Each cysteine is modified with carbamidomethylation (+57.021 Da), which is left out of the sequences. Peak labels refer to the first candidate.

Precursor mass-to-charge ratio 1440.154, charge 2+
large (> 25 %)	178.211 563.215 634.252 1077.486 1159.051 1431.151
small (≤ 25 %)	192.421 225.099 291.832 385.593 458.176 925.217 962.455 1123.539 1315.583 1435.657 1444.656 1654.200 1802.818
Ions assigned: y5 (563.22); y6 +A (634.25); y9 +KTV (962.46); y14 (1435.66); y17 +THE (1802.82); b2 +SH (225.10); b9 (1077.49); b11 +TH (1315.58); b12 +E (1444.66); b20++ (1123.54); b21++ +A (1159.05); p-H2O++ (1431.15)
Suggested sequence: SHKSYSCQVTHEGSTVEKTVAPAECS (prob. 90%)
Modifications: only the fixed ones
Elemental formula: C118H187N35O45S2
Monoisotopic mass: 2878.2862 Da
Share of listed intensity explained: 77%
Bonds covered: 7 of 25
Precursor neutral mass: 2878.293 Da
Residues whose order the peaks leave open: S1-H2, K3-V9, T10-H11, G13-E17, K18-V20, P22-S26

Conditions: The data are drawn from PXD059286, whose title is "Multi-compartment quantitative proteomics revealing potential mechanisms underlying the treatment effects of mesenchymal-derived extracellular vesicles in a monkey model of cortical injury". The specimen is from Macaca mulatta. Recorded for this sample: material: depleted plasma; health: cortical injury of primary motor cortex; time: 14 days after injury (before second infusion). The peptides come from proteins digested with trypsin. Data were collected with HCD fragmentation on Orbitrap Fusion Lumos.